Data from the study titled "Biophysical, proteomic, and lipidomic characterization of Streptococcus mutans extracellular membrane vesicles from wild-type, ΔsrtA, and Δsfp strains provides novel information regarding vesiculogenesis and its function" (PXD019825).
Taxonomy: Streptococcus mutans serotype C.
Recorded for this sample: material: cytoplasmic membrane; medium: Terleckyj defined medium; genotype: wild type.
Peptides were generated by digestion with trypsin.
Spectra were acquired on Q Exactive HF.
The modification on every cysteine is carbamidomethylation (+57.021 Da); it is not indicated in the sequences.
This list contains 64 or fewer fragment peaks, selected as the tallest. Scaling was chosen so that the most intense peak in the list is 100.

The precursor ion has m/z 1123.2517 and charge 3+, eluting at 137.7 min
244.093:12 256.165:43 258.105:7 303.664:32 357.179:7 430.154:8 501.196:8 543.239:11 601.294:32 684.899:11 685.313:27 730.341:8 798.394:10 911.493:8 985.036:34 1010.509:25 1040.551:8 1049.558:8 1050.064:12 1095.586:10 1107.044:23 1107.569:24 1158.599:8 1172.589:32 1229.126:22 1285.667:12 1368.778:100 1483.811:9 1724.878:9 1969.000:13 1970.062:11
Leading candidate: ALAADQDIILMDEPFGALDPITREGLQDLVK (90%)
PTMs: none
Chemical formula: C149H243N37O49S
Calculated monoisotopic mass: 3366.7381 Da
Precursor error: -1.4 ppm
Share of listed intensity explained: 68%
Observed mass: 3366.733 Da
Explained peaks: {"1368.778": "y12", "684.899": "y12^2+", "1483.811": "y13", "985.036": "y18^2+", "1049.558": "y19^2+", "1172.589": "y21^2+", "1229.126": "y22^2+", "1285.667": "y23^2+", "256.165": "b3", "685.313": "b7", "798.394": "b8", "911.493": "b9", "1040.551": "y19-18^2+", "244.093": "int(DQ)", "258.105": "int(AAD)", "430.154": "int(ADQD)", "601.294": "int(PFGALD)", "1050.064": "y19^2+ M+1"}